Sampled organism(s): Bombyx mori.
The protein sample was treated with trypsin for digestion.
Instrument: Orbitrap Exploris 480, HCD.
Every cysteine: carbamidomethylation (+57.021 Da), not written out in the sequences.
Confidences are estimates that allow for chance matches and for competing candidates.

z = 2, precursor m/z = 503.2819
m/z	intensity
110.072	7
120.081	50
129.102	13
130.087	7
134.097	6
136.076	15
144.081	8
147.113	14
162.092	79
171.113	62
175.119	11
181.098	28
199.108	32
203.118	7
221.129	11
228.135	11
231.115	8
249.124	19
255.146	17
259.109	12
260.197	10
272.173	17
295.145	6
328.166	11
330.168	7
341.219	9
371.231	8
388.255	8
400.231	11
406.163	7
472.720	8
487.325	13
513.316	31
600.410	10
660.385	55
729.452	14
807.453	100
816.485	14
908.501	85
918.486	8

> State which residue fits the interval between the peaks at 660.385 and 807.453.
Spacing 147.068 -> phenylalanine (F), residue mass 147.068.

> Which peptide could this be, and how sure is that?
  PTFFLQPR (prob. 99%)

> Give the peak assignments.
175.119 = y1+ +R, 272.173 = y2+ +P, 400.231 = y3+ +Q, 513.316 = y4+ +L, 660.385 = y5+ +F, 807.453 = y6+ +F, 908.501 = y7+ +T, 199.108 = b2+ +PT, 255.146 = y2-NH3+, 181.098 = b2-H2O+, 328.166 = b3-H2O+, 171.113 = a2+, 221.129 = internal TF-CO, 231.115 = internal TF-H2O, 249.124 = internal TF, 295.145 = internal FF, 120.081 = immonium F

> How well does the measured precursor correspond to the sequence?
Calculation gives m/z 503.2795, hence an error of +4.9 ppm.